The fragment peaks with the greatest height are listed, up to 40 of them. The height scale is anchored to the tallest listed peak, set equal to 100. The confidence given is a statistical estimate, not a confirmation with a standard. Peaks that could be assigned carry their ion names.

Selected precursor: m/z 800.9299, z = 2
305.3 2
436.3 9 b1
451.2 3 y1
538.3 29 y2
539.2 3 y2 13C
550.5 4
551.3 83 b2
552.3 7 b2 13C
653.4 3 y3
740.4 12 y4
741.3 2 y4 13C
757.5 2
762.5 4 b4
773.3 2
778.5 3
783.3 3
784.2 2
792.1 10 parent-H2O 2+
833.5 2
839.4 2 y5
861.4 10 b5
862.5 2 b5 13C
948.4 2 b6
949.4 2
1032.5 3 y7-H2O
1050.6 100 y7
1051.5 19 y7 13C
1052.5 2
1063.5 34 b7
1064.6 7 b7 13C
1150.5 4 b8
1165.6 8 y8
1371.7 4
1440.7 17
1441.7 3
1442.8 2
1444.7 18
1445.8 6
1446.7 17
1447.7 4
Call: [TMTpro]-MDPNVSDSK[TMTpro]
Probability: 99%
Modified residues: a TMTpro tag on the N-terminus and a TMTpro tag on K9
Precursor error: +1.8 ppm
Matched intensity: 79%
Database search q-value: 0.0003
Protein's organism: Homo sapiens
Measured neutral mass: 1599.845 Da
Order not shown by the fragments: P3-N4

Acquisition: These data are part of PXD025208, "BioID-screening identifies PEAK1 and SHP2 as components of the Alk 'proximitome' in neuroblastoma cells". Organism(s): Homo sapiens. Sample details: strain: neuroblastoma cell line expressing inducible ALK-BirA*; material: cells; extract: streptavidin pull-down of biotinylated proteins. Proteins were cut into peptides with trypsin. The peptide ions were fragmented by CID; the mass spectrometer was Orbitrap Fusion Lumos. Fragment m/z values are accurate only to about 0.5.